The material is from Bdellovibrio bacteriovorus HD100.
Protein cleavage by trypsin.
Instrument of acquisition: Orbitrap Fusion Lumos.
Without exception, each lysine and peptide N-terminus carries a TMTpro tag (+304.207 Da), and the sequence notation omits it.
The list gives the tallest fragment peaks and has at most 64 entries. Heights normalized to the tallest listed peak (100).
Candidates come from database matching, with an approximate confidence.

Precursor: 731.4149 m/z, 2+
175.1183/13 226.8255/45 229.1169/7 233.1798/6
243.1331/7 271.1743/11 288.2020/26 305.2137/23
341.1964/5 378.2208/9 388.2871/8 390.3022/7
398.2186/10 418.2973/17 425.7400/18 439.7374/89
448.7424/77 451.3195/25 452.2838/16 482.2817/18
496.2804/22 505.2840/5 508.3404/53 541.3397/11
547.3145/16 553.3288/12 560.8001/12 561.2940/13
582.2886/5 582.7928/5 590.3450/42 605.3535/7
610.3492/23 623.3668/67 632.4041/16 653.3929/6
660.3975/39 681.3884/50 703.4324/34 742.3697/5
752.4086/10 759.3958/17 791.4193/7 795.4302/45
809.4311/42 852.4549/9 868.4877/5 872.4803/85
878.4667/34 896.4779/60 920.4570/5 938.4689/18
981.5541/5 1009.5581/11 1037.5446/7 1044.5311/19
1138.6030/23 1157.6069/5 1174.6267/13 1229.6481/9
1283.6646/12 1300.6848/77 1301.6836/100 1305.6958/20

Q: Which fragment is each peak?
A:
  175.1183 y1
  288.2020 y2
  759.3958 y7
  872.4803 y8
  1044.5311 y10
  418.2973 b1
  590.3450 b3
  703.4324 b4
  1174.6267 b9
  271.1743 y2-NH3
  742.3697 y7-NH3
  390.3022 a1
  305.2137 cleaved tag

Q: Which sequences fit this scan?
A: LGDIEADGVIR
Confidence: near certain, 98%
Other candidates: -